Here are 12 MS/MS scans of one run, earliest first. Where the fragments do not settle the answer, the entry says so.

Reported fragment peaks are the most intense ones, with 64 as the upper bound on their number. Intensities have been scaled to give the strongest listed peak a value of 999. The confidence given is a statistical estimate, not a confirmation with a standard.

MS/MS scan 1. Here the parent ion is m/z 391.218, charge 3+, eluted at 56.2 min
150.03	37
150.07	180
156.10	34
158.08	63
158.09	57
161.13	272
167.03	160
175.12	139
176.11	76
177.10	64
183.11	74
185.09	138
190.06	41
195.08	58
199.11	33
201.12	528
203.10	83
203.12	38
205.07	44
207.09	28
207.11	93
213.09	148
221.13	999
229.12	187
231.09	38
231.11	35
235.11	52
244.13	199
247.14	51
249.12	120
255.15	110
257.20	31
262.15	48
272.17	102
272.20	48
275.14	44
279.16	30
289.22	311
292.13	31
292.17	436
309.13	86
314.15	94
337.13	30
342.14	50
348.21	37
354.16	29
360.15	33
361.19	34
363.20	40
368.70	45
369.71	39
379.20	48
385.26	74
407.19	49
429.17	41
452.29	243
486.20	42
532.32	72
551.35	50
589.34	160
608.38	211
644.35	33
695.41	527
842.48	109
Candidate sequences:
1. VETFSGVYKK(me), tentative
2. VETFSGVYK(me)K, doubtful
Species: Mus musculus
Measured neutral mass: 1170.632 Da
Ions assigned (first sequence):
150.03	37	none
150.07	180	none
156.10	34	none
158.08	63	none
158.09	57	none
161.13	272	y(1)
167.03	160	none
175.12	139	none
176.11	76	none
177.10	64	none
183.11	74	none
185.09	138	none
190.06	41	none
195.08	58	none
199.11	33	none
201.12	528	a(2)
203.10	83	none
203.12	38	none
205.07	44	none
207.09	28	none
207.11	93	none
213.09	148	none
221.13	999	none
229.12	187	b(2)
231.09	38	none
231.11	35	none
235.11	52	none
244.13	199	internal SGV
247.14	51	none
249.12	120	none
255.15	110	none
257.20	31	none
262.15	48	none
272.17	102	none
272.20	48	y(2)-NH3
275.14	44	none
279.16	30	none
289.22	311	y(2)
292.13	31	internal FSG
292.17	436	none
309.13	86	none
314.15	94	none
337.13	30	none
342.14	50	none
348.21	37	y(6) 2+
354.16	29	none
360.15	33	none
361.19	34	none
363.20	40	none
368.70	45	none
369.71	39	none
379.20	48	none
385.26	74	none
407.19	49	internal SGVY
429.17	41	none
452.29	243	y(3)
486.20	42	none
532.32	72	none
551.35	50	y(4)
589.34	160	none
608.38	211	y(5)
644.35	33	none
695.41	527	y(6)
842.48	109	y(7)

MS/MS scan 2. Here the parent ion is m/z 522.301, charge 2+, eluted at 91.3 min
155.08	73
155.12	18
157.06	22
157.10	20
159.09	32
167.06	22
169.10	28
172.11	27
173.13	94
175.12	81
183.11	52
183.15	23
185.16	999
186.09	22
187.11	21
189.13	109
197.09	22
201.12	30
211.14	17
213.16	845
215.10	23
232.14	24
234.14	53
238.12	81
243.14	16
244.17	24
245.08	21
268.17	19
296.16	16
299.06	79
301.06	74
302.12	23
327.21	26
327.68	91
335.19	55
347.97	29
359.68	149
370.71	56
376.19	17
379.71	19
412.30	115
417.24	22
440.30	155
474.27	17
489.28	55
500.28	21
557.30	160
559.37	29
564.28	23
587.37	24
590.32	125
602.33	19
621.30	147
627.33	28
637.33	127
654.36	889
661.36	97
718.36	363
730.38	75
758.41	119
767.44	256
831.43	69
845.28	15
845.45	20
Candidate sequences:
1. LVLPGM(ox)VER(me), tentative
2. LVLPGM(ox)VE(me)R, doubtful
Measured neutral mass: 1042.587 Da
Ions assigned (first sequence):
155.08	73	internal PG
155.12	18	none
157.06	22	none
157.10	20	none
159.09	32	none
167.06	22	none
169.10	28	none
172.11	27	y(1)-NH3
173.13	94	none
175.12	81	none
183.11	52	none
183.15	23	internal LP-CO
185.16	999	a(2)
186.09	22	none
187.11	21	none
189.13	109	y(1)
197.09	22	none
201.12	30	none
211.14	17	internal LP
213.16	845	b(2)
215.10	23	none
232.14	24	none
234.14	53	none
238.12	81	none
243.14	16	none
244.17	24	none
245.08	21	none
268.17	19	internal LPG
296.16	16	none
299.06	79	none
301.06	74	none
302.12	23	internal PGM(ox)
327.21	26	none
327.68	91	y(6)-CH4SO 2+
335.19	55	none
347.97	29	none
359.68	149	y(6) 2+
370.71	56	none
376.19	17	none
379.71	19	none
412.30	115	none
417.24	22	y(3)
440.30	155	none
474.27	17	none
489.28	55	none
500.28	21	y(4)-CH4SO
557.30	160	y(5)-CH4SO
559.37	29	none
564.28	23	y(4)
587.37	24	none
590.32	125	none
602.33	19	none
621.30	147	y(5)
627.33	28	none
637.33	127	none
654.36	889	y(6)-CH4SO
661.36	97	none
718.36	363	y(6)
730.38	75	none
758.41	119	none
767.44	256	y(7)-CH4SO
831.43	69	y(7)
845.28	15	none
845.45	20	none

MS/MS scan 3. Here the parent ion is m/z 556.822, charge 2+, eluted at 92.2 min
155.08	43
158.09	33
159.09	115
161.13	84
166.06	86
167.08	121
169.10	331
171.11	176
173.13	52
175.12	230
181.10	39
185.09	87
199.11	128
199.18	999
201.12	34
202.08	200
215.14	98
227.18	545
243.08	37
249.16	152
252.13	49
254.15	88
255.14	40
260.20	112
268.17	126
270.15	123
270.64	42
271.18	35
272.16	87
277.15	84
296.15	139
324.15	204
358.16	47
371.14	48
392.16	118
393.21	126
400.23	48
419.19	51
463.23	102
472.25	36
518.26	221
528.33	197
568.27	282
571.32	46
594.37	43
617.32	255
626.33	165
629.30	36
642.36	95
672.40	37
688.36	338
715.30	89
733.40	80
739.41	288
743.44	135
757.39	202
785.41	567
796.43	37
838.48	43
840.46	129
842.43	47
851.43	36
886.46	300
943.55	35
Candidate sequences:
1. LITPAVVS(fo)ER, fairly confident
Modifications: formylation on S8
Calculated mass: 1111.6237 Da
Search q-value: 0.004
Species: Mus musculus
Measured neutral mass: 1111.629 Da
Ions assigned:
155.08	43	none
158.09	33	y(1)-NH3
159.09	115	none
161.13	84	none
166.06	86	none
167.08	121	none
169.10	331	internal PA
171.11	176	internal AV
173.13	52	none
175.12	230	y(1)
181.10	39	internal TP-H2O
185.09	87	none
199.11	128	internal TP
199.18	999	a(2)
201.12	34	none
202.08	200	none
215.14	98	internal IT
227.18	545	b(2)
243.08	37	none
249.16	152	none
252.13	49	internal TPA-H2O
254.15	88	none
255.14	40	none
260.20	112	none
268.17	126	internal PAV
270.15	123	internal TPA
270.64	42	none
271.18	35	none
272.16	87	none
277.15	84	none
296.15	139	none
324.15	204	none
358.16	47	none
371.14	48	none
392.16	118	none
393.21	126	y(7) 2+
400.23	48	none
419.19	51	y(3)
463.23	102	none
472.25	36	none
518.26	221	y(4)
528.33	197	none
568.27	282	none
571.32	46	none
594.37	43	none
617.32	255	y(5)
626.33	165	none
629.30	36	none
642.36	95	none
672.40	37	none
688.36	338	y(6)
715.30	89	none
733.40	80	none
739.41	288	none
743.44	135	none
757.39	202	none
785.41	567	y(7)
796.43	37	none
838.48	43	none
840.46	129	none
842.43	47	none
851.43	36	none
886.46	300	y(8)
943.55	35	none

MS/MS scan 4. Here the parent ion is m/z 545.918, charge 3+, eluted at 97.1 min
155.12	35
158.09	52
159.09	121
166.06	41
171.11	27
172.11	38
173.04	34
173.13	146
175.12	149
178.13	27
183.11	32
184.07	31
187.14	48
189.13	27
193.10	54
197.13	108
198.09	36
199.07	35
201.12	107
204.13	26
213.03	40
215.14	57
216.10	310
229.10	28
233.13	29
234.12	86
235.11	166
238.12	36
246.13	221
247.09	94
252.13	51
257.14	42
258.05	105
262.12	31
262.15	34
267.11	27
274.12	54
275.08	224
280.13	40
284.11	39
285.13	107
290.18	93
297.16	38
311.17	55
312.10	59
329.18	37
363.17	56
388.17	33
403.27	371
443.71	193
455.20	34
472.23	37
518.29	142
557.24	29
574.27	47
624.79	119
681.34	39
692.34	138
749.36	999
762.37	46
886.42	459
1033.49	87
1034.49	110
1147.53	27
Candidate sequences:
1. NC(cam)LTNFHGM(cam)DLTR, tentative
2. NC(cam)LTNFHGMD(cam)LTR, doubtful
Measured neutral mass: 1634.732 Da
Ions assigned (first sequence):
155.12	35	none
158.09	52	y(1)-NH3
159.09	121	none
166.06	41	none
171.11	27	none
172.11	38	none
173.04	34	none
173.13	146	none
175.12	149	y(1)
178.13	27	none
183.11	32	none
184.07	31	none
187.14	48	internal LT-CO
189.13	27	none
193.10	54	none
197.13	108	internal LT-H2O
198.09	36	internal TN-H2O
199.07	35	none
201.12	107	none
204.13	26	none
213.03	40	none
215.14	57	internal LT
216.10	310	internal TN
229.10	28	none
233.13	29	none
234.12	86	internal NF-CO
235.11	166	none
238.12	36	none
246.13	221	internal C(cam)L-CO
247.09	94	a(2)
252.13	51	none
257.14	42	internal FH-CO
258.05	105	b(2)-NH3
262.12	31	internal NF
262.15	34	none
267.11	27	none
274.12	54	internal C(cam)L
275.08	224	b(2)
280.13	40	none
284.11	39	none
285.13	107	internal FH
290.18	93	none
297.16	38	none
311.17	55	internal LTN-H2O
312.10	59	none
329.18	37	internal LTN
363.17	56	internal TNF
388.17	33	b(3)
403.27	371	none
443.71	193	y(7) 2+
455.20	34	none
472.23	37	none
518.29	142	none
557.24	29	none
574.27	47	y(9) 2+
624.79	119	y(10) 2+
681.34	39	y(11) 2+
692.34	138	y(5)
749.36	999	y(6)
762.37	46	none
886.42	459	y(7)
1033.49	87	y(8)
1034.49	110	y(8) isotope
1147.53	27	y(9)

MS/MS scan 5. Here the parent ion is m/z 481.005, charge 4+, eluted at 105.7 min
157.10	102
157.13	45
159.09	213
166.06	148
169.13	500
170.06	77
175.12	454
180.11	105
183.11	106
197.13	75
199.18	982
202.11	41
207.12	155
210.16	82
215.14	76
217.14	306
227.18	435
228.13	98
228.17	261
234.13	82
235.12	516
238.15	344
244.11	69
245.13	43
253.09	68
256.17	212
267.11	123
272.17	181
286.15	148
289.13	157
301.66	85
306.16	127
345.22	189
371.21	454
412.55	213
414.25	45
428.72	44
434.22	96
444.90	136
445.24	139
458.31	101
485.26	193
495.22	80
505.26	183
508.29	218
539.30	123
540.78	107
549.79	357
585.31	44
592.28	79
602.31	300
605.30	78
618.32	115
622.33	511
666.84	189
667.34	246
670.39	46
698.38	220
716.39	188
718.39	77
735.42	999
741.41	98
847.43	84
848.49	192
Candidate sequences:
1. (fo)-KVWFPHELDGQGARPR, leaning
Measured neutral mass: 1919.991 Da
Ions assigned:
157.10	102	b(1)
157.13	45	none
159.09	213	imm W
166.06	148	none
169.13	500	none
170.06	77	none
175.12	454	y(1)
180.11	105	none
183.11	106	none
197.13	75	none
199.18	982	none
202.11	41	none
207.12	155	none
210.16	82	none
215.14	76	none
217.14	306	none
227.18	435	none
228.13	98	none
228.17	261	a(2)
234.13	82	none
235.12	516	none
238.15	344	b(2)-H2O
244.11	69	none
245.13	43	none
253.09	68	none
256.17	212	b(2)
267.11	123	none
272.17	181	y(2)
286.15	148	y(8) 3+
289.13	157	none
301.66	85	none
306.16	127	none
345.22	189	none
371.21	454	y(7) 2+
412.55	213	y(11) 3+
414.25	45	a(3)
428.72	44	y(8) 2+
434.22	96	none
444.90	136	y(12) 3+
445.24	139	y(12) 3+ isotope
458.31	101	none
485.26	193	y(9) 2+
495.22	80	internal HELD
505.26	183	none
508.29	218	none
539.30	123	y(5)-NH3
540.78	107	y(10)-H2O 2+
549.79	357	y(10) 2+
585.31	44	none
592.28	79	internal PHELD
602.31	300	none
605.30	78	none
618.32	115	y(11) 2+
622.33	511	none
666.84	189	y(12) 2+
667.34	246	y(12) 2+ isotope
670.39	46	none
698.38	220	none
716.39	188	none
718.39	77	none
735.42	999	none
741.41	98	y(7)
847.43	84	none
848.49	192	none

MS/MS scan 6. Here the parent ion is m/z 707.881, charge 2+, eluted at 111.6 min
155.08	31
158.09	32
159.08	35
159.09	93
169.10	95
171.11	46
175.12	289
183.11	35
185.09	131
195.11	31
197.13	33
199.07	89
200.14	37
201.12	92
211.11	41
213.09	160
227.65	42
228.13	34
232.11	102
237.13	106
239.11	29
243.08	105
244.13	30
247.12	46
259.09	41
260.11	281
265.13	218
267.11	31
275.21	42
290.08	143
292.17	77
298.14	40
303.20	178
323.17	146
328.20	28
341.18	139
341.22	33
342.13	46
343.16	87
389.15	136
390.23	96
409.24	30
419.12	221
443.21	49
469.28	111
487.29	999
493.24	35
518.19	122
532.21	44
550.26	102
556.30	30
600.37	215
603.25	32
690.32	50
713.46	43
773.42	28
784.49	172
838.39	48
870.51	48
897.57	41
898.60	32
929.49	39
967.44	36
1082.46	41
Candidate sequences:
1. VC(cam)EEIAIIPS(fo)KK, tentative
2. VC(cam)EEIAIIPSK(fo)K, doubtful
3. VC(cam)EEIAIIPSKK(fo), doubtful
Species: Mus musculus
Measured neutral mass: 1413.747 Da
Ions assigned (first sequence):
155.08	31	none
158.09	32	none
159.08	35	none
159.09	93	none
169.10	95	none
171.11	46	none
175.12	289	none
183.11	35	none
185.09	131	none
195.11	31	none
197.13	33	none
199.07	89	none
200.14	37	none
201.12	92	none
211.11	41	none
213.09	160	none
227.65	42	none
228.13	34	none
232.11	102	a(2)
237.13	106	none
239.11	29	none
243.08	105	none
244.13	30	none
247.12	46	none
259.09	41	none
260.11	281	b(2)
265.13	218	none
267.11	31	none
275.21	42	y(2)
290.08	143	none
292.17	77	none
298.14	40	none
303.20	178	none
323.17	146	internal PS(fo)K-H2O
328.20	28	none
341.18	139	internal PS(fo)K
341.22	33	none
342.13	46	none
343.16	87	none
389.15	136	b(3)
390.23	96	y(3)
409.24	30	none
419.12	221	internal C(cam)EE
443.21	49	internal EEIA
469.28	111	y(4)-H2O
487.29	999	y(4)
493.24	35	none
518.19	122	b(4)
532.21	44	none
550.26	102	none
556.30	30	none
600.37	215	y(5)
603.25	32	none
690.32	50	none
713.46	43	y(6)
773.42	28	none
784.49	172	y(7)
838.39	48	none
870.51	48	none
897.57	41	y(8)
898.60	32	none
929.49	39	none
967.44	36	none
1082.46	41	none

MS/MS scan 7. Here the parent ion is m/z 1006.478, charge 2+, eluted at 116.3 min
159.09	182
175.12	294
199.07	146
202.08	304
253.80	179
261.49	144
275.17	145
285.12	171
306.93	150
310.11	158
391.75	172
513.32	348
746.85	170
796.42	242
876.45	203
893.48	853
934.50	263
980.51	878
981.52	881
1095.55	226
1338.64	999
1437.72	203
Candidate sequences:
1. NSAGGTSVGWDSPPAS(fo)PLQR, tentative
Measured neutral mass: 2010.941 Da
Ions assigned:
159.09	182	imm W
175.12	294	y(1)
199.07	146	none
202.08	304	b(2)
253.80	179	none
261.49	144	none
275.17	145	none
285.12	171	none
306.93	150	none
310.11	158	none
391.75	172	none
513.32	348	y(4)
746.85	170	none
796.42	242	y(7)
876.45	203	y(8)-NH3
893.48	853	y(8)
934.50	263	none
980.51	878	y(9)
981.52	881	y(9) isotope
1095.55	226	y(10)
1338.64	999	y(12)
1437.72	203	y(13)

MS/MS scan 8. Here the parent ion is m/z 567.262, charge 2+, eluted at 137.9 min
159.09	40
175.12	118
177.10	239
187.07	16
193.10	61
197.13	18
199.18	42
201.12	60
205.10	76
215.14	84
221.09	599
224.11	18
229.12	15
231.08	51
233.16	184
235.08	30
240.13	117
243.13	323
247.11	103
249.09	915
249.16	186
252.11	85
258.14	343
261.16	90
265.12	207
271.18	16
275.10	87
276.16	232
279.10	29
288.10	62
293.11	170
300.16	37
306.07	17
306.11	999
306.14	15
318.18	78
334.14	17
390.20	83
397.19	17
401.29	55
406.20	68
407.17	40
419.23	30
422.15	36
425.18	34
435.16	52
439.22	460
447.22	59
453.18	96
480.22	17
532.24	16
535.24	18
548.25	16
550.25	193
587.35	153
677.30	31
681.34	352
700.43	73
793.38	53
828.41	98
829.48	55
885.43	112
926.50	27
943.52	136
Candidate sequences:
1. (fo)-GYGFIEYEK, fairly confident
Modifications: formylation on the N-terminus
Calculated mass: 1132.5077 Da
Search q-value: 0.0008
Species: Mus musculus
Measured neutral mass: 1132.509 Da
Ions assigned:
159.09	40	none
175.12	118	none
177.10	239	internal GF-CO
187.07	16	none
193.10	61	none
197.13	18	none
199.18	42	none
201.12	60	none
205.10	76	internal GF
215.14	84	internal IE-CO
221.09	599	a(2)
224.11	18	none
229.12	15	none
231.08	51	b(2)-H2O
233.16	184	internal FI-CO
235.08	30	none
240.13	117	none
243.13	323	internal IE
247.11	103	none
249.09	915	b(2)
249.16	186	none
252.11	85	none
258.14	343	y(2)-H2O
261.16	90	internal FI
265.12	207	internal EY-CO
271.18	16	none
275.10	87	internal EY-H2O
276.16	232	y(2)
279.10	29	none
288.10	62	b(3)-H2O
293.11	170	internal EY
300.16	37	none
306.07	17	none
306.11	999	b(3)
306.14	15	none
318.18	78	internal GFI
334.14	17	none
390.20	83	internal FIE
397.19	17	none
401.29	55	none
406.20	68	y(6)-NH3 2+
407.17	40	none
419.23	30	none
422.15	36	internal EYE
425.18	34	a(4)
435.16	52	b(4)-H2O
439.22	460	y(3)
447.22	59	internal GFIE
453.18	96	b(4)
480.22	17	none
532.24	16	none
535.24	18	internal IEYE
548.25	16	b(5)-H2O
550.25	193	y(4)-H2O
587.35	153	none
677.30	31	b(6)-H2O
681.34	352	y(5)
700.43	73	none
793.38	53	none
828.41	98	y(6)
829.48	55	none
885.43	112	y(7)
926.50	27	none
943.52	136	none

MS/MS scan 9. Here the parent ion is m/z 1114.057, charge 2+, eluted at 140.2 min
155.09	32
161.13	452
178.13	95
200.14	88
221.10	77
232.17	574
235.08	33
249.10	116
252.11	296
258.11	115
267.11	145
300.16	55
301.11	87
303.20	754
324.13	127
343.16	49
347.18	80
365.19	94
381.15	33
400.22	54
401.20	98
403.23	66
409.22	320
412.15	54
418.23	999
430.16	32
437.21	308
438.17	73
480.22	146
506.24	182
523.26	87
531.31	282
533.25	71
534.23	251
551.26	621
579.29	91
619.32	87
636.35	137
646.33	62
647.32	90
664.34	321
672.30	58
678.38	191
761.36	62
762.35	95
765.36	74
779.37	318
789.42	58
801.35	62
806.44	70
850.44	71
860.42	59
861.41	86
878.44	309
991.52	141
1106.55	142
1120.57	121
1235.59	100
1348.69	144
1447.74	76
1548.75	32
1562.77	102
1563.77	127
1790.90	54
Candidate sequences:
1. LGEHNIDVLEGGE(me)QFIDAEK, doubtful
Measured neutral mass: 2226.099 Da
Ions assigned:
155.09	32	none
161.13	452	none
178.13	95	none
200.14	88	none
221.10	77	none
232.17	574	none
235.08	33	none
249.10	116	none
252.11	296	none
258.11	115	internal GGE(me)
267.11	145	none
300.16	55	b(3)
301.11	87	none
303.20	754	none
324.13	127	internal GEH
343.16	49	internal NID
347.18	80	none
365.19	94	internal HNI
381.15	33	internal EHN
400.22	54	none
401.20	98	none
403.23	66	none
409.22	320	a(4)
412.15	54	none
418.23	999	none
430.16	32	none
437.21	308	b(4)
438.17	73	none
480.22	146	internal HNID
506.24	182	none
523.26	87	a(5)
531.31	282	none
533.25	71	b(5)-H2O
534.23	251	b(5)-NH3
551.26	621	b(5)
579.29	91	none
619.32	87	none
636.35	137	a(6)
646.33	62	b(6)-H2O
647.32	90	b(6)-NH3
664.34	321	b(6)
672.30	58	none
678.38	191	none
761.36	62	b(7)-H2O
762.35	95	b(7)-NH3
765.36	74	none
779.37	318	b(7)
789.42	58	none
801.35	62	none
806.44	70	none
850.44	71	y(7)
860.42	59	b(8)-H2O
861.41	86	b(8)-NH3
878.44	309	b(8)
991.52	141	b(9)
1106.55	142	none
1120.57	121	b(10)
1235.59	100	none
1348.69	144	none
1447.74	76	none
1548.75	32	none
1562.77	102	none
1563.77	127	y(14)
1790.90	54	y(16)

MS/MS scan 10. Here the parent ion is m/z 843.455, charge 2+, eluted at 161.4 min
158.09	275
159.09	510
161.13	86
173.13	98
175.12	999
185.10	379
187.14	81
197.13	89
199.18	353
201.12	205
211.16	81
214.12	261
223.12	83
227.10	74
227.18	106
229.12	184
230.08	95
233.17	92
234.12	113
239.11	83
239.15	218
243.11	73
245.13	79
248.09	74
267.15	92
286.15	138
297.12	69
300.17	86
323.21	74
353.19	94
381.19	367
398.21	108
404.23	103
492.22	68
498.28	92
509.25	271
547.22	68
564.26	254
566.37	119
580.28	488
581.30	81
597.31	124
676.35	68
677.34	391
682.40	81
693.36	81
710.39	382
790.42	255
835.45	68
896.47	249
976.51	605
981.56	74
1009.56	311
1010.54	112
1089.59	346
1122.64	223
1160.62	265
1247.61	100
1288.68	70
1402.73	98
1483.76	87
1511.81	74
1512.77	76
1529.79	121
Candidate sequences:
1. (fo)-RVNQAIWLLC(cam)TGAR, fairly confident
Modifications: formylation on the N-terminus and carbamidomethylation on C10
Calculated mass: 1684.8831 Da
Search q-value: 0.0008
Species: Mus musculus
Measured neutral mass: 1684.895 Da
Ions assigned:
158.09	275	y(1)-NH3
159.09	510	imm W
161.13	86	none
173.13	98	none
175.12	999	y(1)
185.10	379	b(1)
187.14	81	none
197.13	89	none
199.18	353	internal LL-CO
201.12	205	none
211.16	81	none
214.12	261	internal VN
223.12	83	none
227.10	74	none
227.18	106	internal LL
229.12	184	none
230.08	95	none
233.17	92	none
234.12	113	none
239.11	83	none
239.15	218	none
243.11	73	internal NQ
245.13	79	none
248.09	74	none
267.15	92	b(2)-NH3
286.15	138	y(3)-NH3
297.12	69	none
300.17	86	internal IW
323.21	74	none
353.19	94	none
381.19	367	b(3)-NH3
398.21	108	b(3)
404.23	103	y(4)
492.22	68	none
498.28	92	none
509.25	271	b(4)-NH3
547.22	68	none
564.26	254	y(5)
566.37	119	none
580.28	488	b(5)-NH3
581.30	81	none
597.31	124	b(5)
676.35	68	none
677.34	391	y(6)
682.40	81	a(6)
693.36	81	b(6)-NH3
710.39	382	b(6)
790.42	255	y(7)
835.45	68	none
896.47	249	b(7)
976.51	605	y(8)
981.56	74	a(8)
1009.56	311	b(8)
1010.54	112	none
1089.59	346	y(9)
1122.64	223	b(9)
1160.62	265	y(10)
1247.61	100	none
1288.68	70	y(11)
1402.73	98	y(12)
1483.76	87	none
1511.81	74	none
1512.77	76	none
1529.79	121	none

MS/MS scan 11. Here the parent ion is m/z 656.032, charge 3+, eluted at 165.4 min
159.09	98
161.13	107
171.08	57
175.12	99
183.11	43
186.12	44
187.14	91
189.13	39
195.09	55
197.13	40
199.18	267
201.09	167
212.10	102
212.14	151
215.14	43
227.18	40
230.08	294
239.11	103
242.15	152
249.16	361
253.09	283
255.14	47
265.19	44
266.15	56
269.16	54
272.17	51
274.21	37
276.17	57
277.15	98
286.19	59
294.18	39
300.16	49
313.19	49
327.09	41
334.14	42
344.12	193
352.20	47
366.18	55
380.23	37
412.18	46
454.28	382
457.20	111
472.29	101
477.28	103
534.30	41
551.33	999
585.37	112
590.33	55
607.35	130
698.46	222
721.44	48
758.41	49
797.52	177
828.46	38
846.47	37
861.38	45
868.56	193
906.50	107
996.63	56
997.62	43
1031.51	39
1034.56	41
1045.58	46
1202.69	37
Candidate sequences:
1. DNNLLGKFD(me)LTGIPPAPR(me), tentative
2. DNNLLGK(me)FDLTGIPPAPR(me), doubtful
Measured neutral mass: 1965.074 Da
Ions assigned (first sequence):
159.09	98	none
161.13	107	none
171.08	57	none
175.12	99	none
183.11	43	none
186.12	44	none
187.14	91	none
189.13	39	y(1)
195.09	55	none
197.13	40	none
199.18	267	none
201.09	167	none
212.10	102	none
212.14	151	none
215.14	43	none
227.18	40	none
230.08	294	b(2)
239.11	103	none
242.15	152	none
249.16	361	none
253.09	283	none
255.14	47	none
265.19	44	none
266.15	56	internal PPA
269.16	54	y(2)-NH3
272.17	51	none
274.21	37	none
276.17	57	y(5) 2+
277.15	98	none
286.19	59	y(2)
294.18	39	none
300.16	49	none
313.19	49	none
327.09	41	b(3)-NH3
334.14	42	none
344.12	193	b(3)
352.20	47	none
366.18	55	none
380.23	37	none
412.18	46	none
454.28	382	y(4)
457.20	111	b(4)
472.29	101	none
477.28	103	none
534.30	41	y(5)-NH3
551.33	999	y(5)
585.37	112	none
590.33	55	none
607.35	130	none
698.46	222	none
721.44	48	y(7)
758.41	49	none
797.52	177	none
828.46	38	none
846.47	37	none
861.38	45	none
868.56	193	none
906.50	107	none
996.63	56	none
997.62	43	none
1031.51	39	b(9)
1034.56	41	none
1045.58	46	none
1202.69	37	none

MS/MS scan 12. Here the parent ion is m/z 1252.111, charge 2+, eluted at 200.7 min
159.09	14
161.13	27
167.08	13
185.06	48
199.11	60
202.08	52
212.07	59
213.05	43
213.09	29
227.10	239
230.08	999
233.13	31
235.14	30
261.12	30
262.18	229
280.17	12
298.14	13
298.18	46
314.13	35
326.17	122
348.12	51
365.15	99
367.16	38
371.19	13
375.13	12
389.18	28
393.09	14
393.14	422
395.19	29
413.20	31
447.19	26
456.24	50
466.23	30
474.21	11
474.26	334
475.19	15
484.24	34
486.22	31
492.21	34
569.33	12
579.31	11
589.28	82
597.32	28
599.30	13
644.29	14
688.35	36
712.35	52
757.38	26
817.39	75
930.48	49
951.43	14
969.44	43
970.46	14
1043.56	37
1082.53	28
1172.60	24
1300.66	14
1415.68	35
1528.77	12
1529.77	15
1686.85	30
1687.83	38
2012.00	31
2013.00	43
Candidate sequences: unknown
Measured neutral mass: 2502.207 Da

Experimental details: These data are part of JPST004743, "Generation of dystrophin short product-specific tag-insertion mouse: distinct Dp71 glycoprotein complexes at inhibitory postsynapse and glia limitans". The sample originates from Mus musculus. Anti-HA immunoprecipitation of Dp71 complexes from adult mouse brain tissue; LC-MS/MS on a Q Exactive. Cleaved with trypsin. Mass spectrometer Q Exactive, fragmentation HCD.